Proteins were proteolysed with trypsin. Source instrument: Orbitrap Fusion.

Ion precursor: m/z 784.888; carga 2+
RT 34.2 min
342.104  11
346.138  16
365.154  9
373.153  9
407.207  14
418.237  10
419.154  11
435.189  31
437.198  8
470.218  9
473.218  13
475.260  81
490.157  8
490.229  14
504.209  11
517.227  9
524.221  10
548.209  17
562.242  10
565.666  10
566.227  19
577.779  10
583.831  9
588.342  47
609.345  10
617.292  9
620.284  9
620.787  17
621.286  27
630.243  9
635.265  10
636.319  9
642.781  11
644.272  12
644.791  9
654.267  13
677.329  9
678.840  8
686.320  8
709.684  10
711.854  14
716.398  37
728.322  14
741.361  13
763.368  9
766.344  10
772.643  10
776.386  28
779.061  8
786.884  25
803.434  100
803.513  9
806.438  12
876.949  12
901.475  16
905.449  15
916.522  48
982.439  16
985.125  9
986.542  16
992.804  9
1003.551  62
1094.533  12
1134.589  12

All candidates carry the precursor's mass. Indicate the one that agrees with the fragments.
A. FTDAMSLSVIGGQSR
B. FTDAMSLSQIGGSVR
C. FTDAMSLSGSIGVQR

The peptide is FTDAMSLSQIGGSVR (B). Matched ions (b and y): 8 for A, 12 for B and 8 for C.

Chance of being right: 99%
Assignments: y4 = 418.237, y5 = 475.260, y6 = 588.342, y7 = 716.398, y8 = 803.434, y9 = 916.522, y10 = 1003.551, y11 = 1134.589, b4 = 435.189, b5 = 566.227, b7 = 766.344, b10 = 1094.533, y10-NH3 = 986.542, b3-H2O = 346.138, b5-H2O = 548.209, precursor-NH3++ = 776.386